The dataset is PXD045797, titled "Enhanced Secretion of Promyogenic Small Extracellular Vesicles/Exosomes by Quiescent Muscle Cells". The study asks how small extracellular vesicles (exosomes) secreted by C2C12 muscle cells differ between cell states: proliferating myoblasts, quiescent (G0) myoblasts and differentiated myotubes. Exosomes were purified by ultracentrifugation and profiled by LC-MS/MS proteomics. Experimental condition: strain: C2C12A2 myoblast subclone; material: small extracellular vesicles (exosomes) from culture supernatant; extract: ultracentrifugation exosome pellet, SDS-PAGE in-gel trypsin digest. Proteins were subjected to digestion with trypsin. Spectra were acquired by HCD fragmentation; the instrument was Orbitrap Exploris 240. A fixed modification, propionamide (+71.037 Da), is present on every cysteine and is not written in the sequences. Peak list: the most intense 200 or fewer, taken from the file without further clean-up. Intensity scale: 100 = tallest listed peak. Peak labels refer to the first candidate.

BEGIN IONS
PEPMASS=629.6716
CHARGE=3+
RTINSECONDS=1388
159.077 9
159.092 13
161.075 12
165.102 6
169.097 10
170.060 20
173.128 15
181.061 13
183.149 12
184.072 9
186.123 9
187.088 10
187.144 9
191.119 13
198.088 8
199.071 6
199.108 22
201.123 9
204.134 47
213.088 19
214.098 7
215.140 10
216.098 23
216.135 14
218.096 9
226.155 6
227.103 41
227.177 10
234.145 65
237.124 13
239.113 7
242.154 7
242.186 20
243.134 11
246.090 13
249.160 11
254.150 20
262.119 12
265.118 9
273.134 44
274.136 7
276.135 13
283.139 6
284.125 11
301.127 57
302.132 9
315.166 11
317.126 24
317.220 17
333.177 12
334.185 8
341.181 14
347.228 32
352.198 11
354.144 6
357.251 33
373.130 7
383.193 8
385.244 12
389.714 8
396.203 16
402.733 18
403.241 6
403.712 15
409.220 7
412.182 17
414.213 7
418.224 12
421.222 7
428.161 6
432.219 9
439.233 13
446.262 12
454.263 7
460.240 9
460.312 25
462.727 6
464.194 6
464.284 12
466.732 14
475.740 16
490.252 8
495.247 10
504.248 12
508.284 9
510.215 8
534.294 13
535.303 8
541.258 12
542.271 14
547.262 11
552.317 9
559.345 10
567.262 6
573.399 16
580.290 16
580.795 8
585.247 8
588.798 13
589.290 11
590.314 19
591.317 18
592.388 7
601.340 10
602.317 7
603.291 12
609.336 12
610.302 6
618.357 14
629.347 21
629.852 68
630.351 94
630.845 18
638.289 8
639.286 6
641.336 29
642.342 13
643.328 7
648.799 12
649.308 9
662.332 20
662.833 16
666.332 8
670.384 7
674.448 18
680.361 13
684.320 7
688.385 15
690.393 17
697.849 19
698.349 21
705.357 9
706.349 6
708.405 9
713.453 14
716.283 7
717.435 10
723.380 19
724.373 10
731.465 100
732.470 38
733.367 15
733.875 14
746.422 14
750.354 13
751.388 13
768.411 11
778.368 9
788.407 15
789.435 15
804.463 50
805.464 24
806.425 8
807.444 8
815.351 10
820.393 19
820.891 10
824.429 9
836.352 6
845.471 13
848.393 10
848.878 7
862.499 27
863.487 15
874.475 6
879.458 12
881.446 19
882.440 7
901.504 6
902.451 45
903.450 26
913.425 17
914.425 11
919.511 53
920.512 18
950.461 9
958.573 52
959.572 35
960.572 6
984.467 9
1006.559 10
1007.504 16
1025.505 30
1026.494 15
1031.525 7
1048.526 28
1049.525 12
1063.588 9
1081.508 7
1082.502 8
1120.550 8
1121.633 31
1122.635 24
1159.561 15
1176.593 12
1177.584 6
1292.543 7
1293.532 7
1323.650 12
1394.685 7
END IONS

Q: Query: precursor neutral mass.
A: With 1.00728 as the proton mass, (m/z − 1.00728) × 3 = 1885.993 Da.

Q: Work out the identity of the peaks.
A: 234.145 is y2, 347.228 is y3, 460.312 is y4, 573.399 is y5, 674.448 is y6, 731.465 is y7, 862.499 is y8, 1006.559 is y10, 1063.588 is y11, 768.411 is y17^2, 215.140 is b2, 352.198 is b3, 439.233 is b4, 552.317 is b5, 609.336 is b6, 723.380 is b8, 824.429 is b9, 881.446 is b10, 1025.505 is b12, 216.135 is y2-H2O, 713.453 is y7-H2O, 845.471 is y8-NH3, 901.504 is y9-H2O, 602.317 is y13-H2O^2, 421.222 is b4-H2O, 534.294 is b5-H2O, 705.357 is b8-H2O, 806.425 is b9-H2O, 403.712 is b9-H2O^2, 432.219 is b10-H2O^2, 950.461 is b11-H2O, 475.740 is b11-H2O^2, 1007.504 is b12-H2O, 504.248 is b12-H2O^2, 648.799 is b15-H2O^2, 187.144 is a2, 198.088 is int GGT-H2O, 216.098 is int GGT, 246.090 is int GMG, 315.166 is int SLGG, 385.244 is int GTLL, 535.303 is b5-H2O+i, 732.470 is y7+i

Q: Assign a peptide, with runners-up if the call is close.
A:
* LTHSLGGGTGSGMGTLLISK, 0.99

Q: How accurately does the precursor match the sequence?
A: Referenced to the computed m/z of 629.6717, the error is -0.1 ppm.

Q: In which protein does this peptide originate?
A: Tubulin beta-3 chain (Tubb3, Q9ERD7), residues 135 to 154 (not unique: other genes encoding it, 6).

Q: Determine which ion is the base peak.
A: m/z 731.465 = y7; the last 7 residues (GTLLISK), charge 1+.

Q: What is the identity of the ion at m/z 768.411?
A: The identity of the m/z 768.411 peak is y17^2: the last 17 residues (SLGGGTGSGMGTLLISK), charge 2+.